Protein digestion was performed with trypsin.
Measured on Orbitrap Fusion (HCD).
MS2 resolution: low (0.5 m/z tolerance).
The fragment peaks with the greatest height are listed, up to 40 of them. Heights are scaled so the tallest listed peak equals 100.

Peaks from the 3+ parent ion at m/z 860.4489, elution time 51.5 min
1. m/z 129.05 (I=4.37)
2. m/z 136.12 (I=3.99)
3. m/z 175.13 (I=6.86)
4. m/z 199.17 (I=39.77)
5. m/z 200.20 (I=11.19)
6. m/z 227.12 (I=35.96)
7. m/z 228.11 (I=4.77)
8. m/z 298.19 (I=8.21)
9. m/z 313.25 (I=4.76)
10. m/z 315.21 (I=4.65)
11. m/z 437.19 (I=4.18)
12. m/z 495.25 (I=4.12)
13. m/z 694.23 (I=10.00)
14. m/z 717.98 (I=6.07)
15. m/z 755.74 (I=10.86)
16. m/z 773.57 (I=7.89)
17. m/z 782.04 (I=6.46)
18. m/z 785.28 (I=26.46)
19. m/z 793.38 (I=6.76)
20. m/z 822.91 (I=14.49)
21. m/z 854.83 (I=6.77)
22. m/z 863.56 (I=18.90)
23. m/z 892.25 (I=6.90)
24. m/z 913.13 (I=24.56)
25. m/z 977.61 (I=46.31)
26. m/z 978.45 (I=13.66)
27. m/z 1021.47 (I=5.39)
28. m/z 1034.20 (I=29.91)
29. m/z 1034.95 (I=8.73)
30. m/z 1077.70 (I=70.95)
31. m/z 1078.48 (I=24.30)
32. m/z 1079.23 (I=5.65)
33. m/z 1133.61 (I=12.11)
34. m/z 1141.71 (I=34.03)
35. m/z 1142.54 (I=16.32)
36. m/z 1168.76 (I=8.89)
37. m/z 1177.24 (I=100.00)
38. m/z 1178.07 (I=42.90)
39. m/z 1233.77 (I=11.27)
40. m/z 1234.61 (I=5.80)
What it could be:
1) ILAQSIEVYQRKEEVVGAEMMR (0.99)
Modifications: none | Formula: C111H187N31O35S2 | Monoisotopic mass: 2578.3247 Da | Share of listed intensity explained: 73% | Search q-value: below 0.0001 | Precursor neutral mass: 2578.325 Da
Peak annotations:
1. m/z 129.05 (I=4.37) <n/a>
2. m/z 136.12 (I=3.99) <imm. Y>
3. m/z 175.13 (I=6.86) <y1>
4. m/z 199.17 (I=39.77) <a2>
5. m/z 200.20 (I=11.19) <n/a>
6. m/z 227.12 (I=35.96) <b2>
7. m/z 228.11 (I=4.77) <n/a>
8. m/z 298.19 (I=8.21) <b3>
9. m/z 313.25 (I=4.76) <n/a>
10. m/z 315.21 (I=4.65) <n/a>
11. m/z 437.19 (I=4.18) <y3>
12. m/z 495.25 (I=4.12) <b5-H2O>
13. m/z 694.23 (I=10.00) <y6>
14. m/z 717.98 (I=6.07) <y12 2+>
15. m/z 755.74 (I=10.86) <n/a>
16. m/z 773.57 (I=7.89) <n/a>
17. m/z 782.04 (I=6.46) <y13 2+>
18. m/z 785.28 (I=26.46) <y20 3+>
19. m/z 793.38 (I=6.76) <y7>
20. m/z 822.91 (I=14.49) <y21 3+>
21. m/z 854.83 (I=6.77) <n/a>
22. m/z 863.56 (I=18.90) <y14 2+>
23. m/z 892.25 (I=6.90) <y8>
24. m/z 913.13 (I=24.56) <y15 2+>
25. m/z 977.61 (I=46.31) <y16 2+>
26. m/z 978.45 (I=13.66) <n/a>
27. m/z 1021.47 (I=5.39) <y9>
28. m/z 1034.20 (I=29.91) <y17 2+>
29. m/z 1034.95 (I=8.73) <n/a>
30. m/z 1077.70 (I=70.95) <y18 2+>
31. m/z 1078.48 (I=24.30) <n/a>
32. m/z 1079.23 (I=5.65) <n/a>
33. m/z 1133.61 (I=12.11) <n/a>
34. m/z 1141.71 (I=34.03) <y19 2+>
35. m/z 1142.54 (I=16.32) <n/a>
36. m/z 1168.76 (I=8.89) <n/a>
37. m/z 1177.24 (I=100.00) <y20 2+>
38. m/z 1178.07 (I=42.90) <n/a>
39. m/z 1233.77 (I=11.27) <y21 2+>
40. m/z 1234.61 (I=5.80) <n/a>